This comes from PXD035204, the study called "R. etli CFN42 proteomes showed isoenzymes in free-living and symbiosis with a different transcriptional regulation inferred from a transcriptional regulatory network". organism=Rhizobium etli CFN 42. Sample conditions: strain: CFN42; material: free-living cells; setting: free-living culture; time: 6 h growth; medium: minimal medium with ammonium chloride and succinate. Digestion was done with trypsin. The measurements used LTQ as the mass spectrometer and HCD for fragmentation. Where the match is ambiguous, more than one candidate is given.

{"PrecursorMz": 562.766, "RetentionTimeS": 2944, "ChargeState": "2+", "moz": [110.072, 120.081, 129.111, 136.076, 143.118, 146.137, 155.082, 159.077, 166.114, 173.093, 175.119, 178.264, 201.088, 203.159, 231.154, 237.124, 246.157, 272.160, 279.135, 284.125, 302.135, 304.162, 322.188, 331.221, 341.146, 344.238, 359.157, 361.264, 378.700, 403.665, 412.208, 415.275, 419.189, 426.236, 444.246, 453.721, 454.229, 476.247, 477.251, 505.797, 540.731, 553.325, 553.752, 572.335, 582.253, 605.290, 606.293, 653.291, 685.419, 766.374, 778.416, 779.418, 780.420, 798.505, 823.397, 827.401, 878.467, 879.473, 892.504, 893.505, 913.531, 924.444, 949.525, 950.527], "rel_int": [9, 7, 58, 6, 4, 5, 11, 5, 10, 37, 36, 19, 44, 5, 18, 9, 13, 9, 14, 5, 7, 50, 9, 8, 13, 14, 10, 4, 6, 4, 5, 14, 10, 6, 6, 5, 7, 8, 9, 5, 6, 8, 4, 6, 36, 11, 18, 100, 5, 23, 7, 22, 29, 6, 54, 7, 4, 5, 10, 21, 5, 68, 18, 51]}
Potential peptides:
1) AETGIAYDER (99%)
Modifications: none
Calculated monoisotopic mass: 1123.5146 Da
Matched intensity: 50%
Backbone bonds with an ion: 8 of 9
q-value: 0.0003
Source protein: D-amino acid dehydrogenase (dadA, Q2JYL0)
Position in protein: 124-133
Taxon: Rhizobium etli
Neutral mass: 1123.517 Da
Stretches of unproven order: A1-E2
What each peak is: 175.119 [y1], 304.162 [y2], 419.189 [y3], 582.253 [y4], 653.291 [y5], 766.374 [y6], 823.397 [y7], 924.444 [y8], 201.088 [b2], 302.135 [b3], 359.157 [b4], 453.721 [y8-H2O(2+)], 284.125 [b3-H2O], 341.146 [b4-H2O], 454.229 [b5-H2O], 173.093 [a2], 159.077 [internal TG], 272.160 [internal TGI], 136.076 [immonium Y]